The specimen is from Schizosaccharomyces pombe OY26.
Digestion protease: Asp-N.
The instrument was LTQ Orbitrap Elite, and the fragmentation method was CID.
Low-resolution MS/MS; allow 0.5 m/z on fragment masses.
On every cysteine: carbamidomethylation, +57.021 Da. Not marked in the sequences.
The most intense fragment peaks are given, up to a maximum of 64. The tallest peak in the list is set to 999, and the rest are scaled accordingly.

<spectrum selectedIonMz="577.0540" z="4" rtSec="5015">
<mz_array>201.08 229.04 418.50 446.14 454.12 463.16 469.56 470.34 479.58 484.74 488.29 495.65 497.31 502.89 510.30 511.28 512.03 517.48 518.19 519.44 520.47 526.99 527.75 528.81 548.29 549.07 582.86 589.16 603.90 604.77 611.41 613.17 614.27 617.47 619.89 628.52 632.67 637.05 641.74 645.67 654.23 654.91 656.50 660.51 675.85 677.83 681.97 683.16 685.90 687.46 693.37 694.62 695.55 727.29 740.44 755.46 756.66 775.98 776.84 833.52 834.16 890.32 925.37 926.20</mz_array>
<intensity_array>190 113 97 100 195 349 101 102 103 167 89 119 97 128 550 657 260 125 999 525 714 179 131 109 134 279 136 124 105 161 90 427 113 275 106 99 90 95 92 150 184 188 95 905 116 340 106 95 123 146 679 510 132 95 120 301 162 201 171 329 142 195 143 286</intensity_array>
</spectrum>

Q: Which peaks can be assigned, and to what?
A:
510.30	y4
740.44	y6
549.07	y9²⁺
613.17	y10²⁺
694.62	y11²⁺
775.98	y12²⁺
833.52	y13²⁺
693.37	y17³⁺
229.04	b2
755.46	b7
834.16	b14²⁺
201.08	a2
756.66	b7+i

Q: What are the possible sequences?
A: DLVKAIDYYQRSLTEHRTP
P(correct): 99%

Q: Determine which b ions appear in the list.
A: b2, b7 and b14.

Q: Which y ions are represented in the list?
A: y4, y6, y9, y10, y11, y12, y13 and y17.